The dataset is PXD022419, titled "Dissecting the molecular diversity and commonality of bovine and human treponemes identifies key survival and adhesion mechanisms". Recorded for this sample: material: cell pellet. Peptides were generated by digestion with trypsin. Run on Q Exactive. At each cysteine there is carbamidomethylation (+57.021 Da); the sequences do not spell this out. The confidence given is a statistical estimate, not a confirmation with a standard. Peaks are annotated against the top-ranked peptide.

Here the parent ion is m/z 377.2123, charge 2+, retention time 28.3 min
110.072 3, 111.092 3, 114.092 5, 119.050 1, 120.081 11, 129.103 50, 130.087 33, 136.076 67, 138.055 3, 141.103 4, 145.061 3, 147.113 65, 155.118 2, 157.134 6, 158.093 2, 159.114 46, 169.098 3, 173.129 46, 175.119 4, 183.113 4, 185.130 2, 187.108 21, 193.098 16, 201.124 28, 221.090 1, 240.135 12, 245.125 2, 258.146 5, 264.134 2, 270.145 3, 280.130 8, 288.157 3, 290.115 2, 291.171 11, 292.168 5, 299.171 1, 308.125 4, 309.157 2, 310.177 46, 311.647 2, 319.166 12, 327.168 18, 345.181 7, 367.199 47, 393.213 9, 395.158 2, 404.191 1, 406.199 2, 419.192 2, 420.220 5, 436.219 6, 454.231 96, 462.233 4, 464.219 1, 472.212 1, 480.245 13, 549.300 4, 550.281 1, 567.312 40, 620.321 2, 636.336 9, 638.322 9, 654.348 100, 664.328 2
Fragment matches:
y6: 654.348
y4: 454.231
immonium Y: 136.076
y1: 147.113
y1-H2O: 129.103
y3: 367.199
a2: 159.114
int. SL-CO: 173.129
y2: 310.177
y5: 567.312
y1-NH3: 130.087
int. SL: 201.124
b2: 187.108
int. GY-CO: 193.098
y6-NH3²⁺: 319.166
int. LSG-H2O: 240.135
y6-H2O: 636.336
int. SLSG: 345.181
y4-H2O: 436.219
y2-H2O: 292.168
int. LSG: 258.146
int. SGY: 308.125
int. SL-H2O: 183.113
y5-H2O: 549.300
b2-H2O: 169.098
int. SLS: 288.157
int. SLS-H2O: 270.145
int. SG: 145.061
int. SGY-H2O: 290.115
int. GY: 221.090
Leading candidate: VSLSGYK
Chance of being right: 0.99
Other possibilities: none close
Elemental formula: C34H56N8O11
Calculated mass: 752.4069 Da
Explained intensity: 84%
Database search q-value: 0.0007
Protein match: phosphoserine phosphatase (FUT82_00625, A0A0B7GUH7)
Precursor neutral mass: 752.410 Da